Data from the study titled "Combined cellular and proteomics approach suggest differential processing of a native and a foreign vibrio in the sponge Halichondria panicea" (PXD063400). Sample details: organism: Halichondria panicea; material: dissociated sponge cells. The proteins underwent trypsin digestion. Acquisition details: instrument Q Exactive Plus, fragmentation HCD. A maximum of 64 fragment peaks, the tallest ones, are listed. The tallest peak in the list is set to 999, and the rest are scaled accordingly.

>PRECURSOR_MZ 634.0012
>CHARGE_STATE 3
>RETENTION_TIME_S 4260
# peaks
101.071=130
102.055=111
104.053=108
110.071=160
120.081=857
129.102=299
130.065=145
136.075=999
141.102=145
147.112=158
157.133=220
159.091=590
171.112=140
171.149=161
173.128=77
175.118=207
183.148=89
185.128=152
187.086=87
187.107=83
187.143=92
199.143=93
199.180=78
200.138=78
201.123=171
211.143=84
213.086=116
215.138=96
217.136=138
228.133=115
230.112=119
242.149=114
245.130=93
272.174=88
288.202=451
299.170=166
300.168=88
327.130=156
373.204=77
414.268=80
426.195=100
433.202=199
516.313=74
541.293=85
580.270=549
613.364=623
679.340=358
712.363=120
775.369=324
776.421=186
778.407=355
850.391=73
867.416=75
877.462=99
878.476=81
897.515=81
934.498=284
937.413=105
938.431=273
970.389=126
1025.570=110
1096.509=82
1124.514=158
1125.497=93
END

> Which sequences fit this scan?
ALNLEPDNVGVVVFGNDK
Reliability: very high

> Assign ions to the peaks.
[(147.11, "y1"), (433.20, "y4"), (580.27, "y5"), (679.34, "y6"), (778.41, "y7"), (934.50, "y9"), (185.13, "b2"), (299.17, "b3"), (541.29, "b5"), (867.42, "b8"), (129.10, "y1-H2O"), (850.39, "b8-NH3"), (157.13, "a2"), (327.13, "int PDN"), (426.20, "int PDNV"), (102.06, "immonium E"), (120.08, "immonium F")]

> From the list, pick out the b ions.
b2, b3, b5 and b8.